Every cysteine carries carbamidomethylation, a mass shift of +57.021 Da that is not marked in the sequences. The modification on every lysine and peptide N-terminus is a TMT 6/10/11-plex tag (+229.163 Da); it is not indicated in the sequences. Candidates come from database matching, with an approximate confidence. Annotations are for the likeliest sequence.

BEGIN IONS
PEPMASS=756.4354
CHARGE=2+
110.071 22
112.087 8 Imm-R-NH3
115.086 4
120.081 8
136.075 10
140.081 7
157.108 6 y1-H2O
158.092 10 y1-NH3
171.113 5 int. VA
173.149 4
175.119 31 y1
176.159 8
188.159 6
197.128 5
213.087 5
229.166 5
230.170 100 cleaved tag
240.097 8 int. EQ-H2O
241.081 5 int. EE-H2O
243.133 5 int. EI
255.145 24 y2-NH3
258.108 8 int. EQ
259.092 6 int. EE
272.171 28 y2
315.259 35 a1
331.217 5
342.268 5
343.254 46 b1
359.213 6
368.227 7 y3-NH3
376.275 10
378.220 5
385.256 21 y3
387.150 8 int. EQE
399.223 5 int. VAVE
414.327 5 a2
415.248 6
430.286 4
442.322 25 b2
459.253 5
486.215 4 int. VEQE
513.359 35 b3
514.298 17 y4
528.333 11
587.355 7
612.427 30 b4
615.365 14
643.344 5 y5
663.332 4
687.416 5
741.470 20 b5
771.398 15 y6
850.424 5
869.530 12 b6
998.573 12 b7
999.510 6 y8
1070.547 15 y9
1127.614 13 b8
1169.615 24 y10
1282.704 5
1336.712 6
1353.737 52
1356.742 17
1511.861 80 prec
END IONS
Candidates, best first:
* IVAVEQEEIPR, 0.99
Calculated monoisotopic mass: 1510.8558 Da
Precursor mass error: +0.3 ppm
Precursor neutral mass: 1510.856 Da
Cleavage: one end was not made by the enzyme
Order not fixed by the main ion series: none

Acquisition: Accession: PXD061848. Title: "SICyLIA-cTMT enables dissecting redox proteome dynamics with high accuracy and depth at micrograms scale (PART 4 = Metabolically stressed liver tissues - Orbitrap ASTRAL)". This sample is of Mus musculus origin. Recorded for this sample: material: liver; mixed tmt channels: wild type and ob/ob liver. Digestion enzyme: trypsin. Recorded on Orbitrap Astral. Peaks come from MaxQuant's processed lists, in which most multiply charged fragments are given as 1+.